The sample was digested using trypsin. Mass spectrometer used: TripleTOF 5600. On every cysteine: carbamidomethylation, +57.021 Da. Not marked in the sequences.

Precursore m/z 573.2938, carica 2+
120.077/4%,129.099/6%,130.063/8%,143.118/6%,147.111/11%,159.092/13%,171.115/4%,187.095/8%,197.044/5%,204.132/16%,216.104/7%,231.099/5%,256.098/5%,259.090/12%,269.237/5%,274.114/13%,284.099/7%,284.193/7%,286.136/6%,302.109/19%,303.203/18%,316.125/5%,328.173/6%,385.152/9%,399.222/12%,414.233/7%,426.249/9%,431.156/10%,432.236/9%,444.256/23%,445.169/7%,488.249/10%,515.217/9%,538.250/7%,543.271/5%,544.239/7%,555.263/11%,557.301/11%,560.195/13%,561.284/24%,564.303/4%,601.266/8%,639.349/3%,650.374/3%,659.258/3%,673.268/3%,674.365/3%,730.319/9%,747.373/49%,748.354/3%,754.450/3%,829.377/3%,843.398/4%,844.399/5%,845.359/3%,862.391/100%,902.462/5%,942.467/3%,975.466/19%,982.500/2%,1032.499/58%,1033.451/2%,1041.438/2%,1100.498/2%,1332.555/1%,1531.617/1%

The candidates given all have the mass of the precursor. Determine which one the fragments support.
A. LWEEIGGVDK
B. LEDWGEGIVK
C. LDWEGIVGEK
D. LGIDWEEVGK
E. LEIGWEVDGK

Result: D, LGIDWEEVGK. The b and y ions that match come to 2 for A, 4 for B, 4 for C, 14 for D and 4 for E.

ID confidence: high, 99%
Peak annotations: a2 = 143.118; y1 = 147.111; Imm-W = 159.092; b2 = 171.115; y2 = 204.132; internal EE-CO = 231.099; internal EE = 259.090; b3 = 284.193; y3 = 303.203; b4 = 399.222; y4-H2O = 414.233; internal DWE = 431.156; internal WEE = 445.169; y8++ = 488.249; y5-H2O = 543.271; internal IDWE = 544.239; internal DWEE = 560.195; y5 = 561.284; y6 = 747.373; b7 = 843.398; y7-H2O = 844.399; y7-NH3 = 845.359; y7 = 862.391; b8 = 942.467; y8 = 975.466; y9 = 1032.499